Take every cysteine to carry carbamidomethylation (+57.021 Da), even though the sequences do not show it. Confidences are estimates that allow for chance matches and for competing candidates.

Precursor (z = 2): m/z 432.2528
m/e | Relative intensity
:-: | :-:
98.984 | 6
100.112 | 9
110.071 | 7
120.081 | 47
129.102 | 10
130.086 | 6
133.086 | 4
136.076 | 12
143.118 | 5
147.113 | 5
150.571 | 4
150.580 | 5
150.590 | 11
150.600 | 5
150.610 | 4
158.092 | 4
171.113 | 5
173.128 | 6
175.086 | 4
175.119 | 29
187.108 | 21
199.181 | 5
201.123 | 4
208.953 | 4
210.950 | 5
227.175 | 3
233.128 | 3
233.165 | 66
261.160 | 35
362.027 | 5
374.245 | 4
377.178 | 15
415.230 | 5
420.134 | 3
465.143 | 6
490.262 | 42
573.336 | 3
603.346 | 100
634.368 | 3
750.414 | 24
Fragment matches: 120.081 = Imm-F, 158.092 = y1-NH3, 173.128 = int LS-CO, 175.119 = y1, 199.181 = int LL-CO, 201.123 = int LS, 227.175 = int LL, 233.165 = a2, 261.160 = b2, 374.245 = b3, 377.178 = y3, 490.262 = y4, 603.346 = y5, 750.414 = y6
Candidates: {"LFLLSDR": "firm, 99%"}
Modified residues: none
Formula: C40H66N10O11
Theoretical neutral mass: 862.4913 Da
Precursor mass error: -0.2 ppm
Intensity explained: 71%
Protein match: L-xylulose reductase (DCXR, Q7Z4W1)
Protein's organism: Homo sapiens
Neutral mass: 862.491 Da
Stretches of unproven order: S5-D6

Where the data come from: Sampled organism(s): Homo sapiens. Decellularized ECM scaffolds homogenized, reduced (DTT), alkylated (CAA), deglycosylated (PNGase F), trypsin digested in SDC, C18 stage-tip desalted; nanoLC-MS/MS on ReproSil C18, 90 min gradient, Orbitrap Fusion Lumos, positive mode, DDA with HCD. Digestion was done with trypsin. Instrument and fragmentation method: Orbitrap Fusion Lumos, HCD.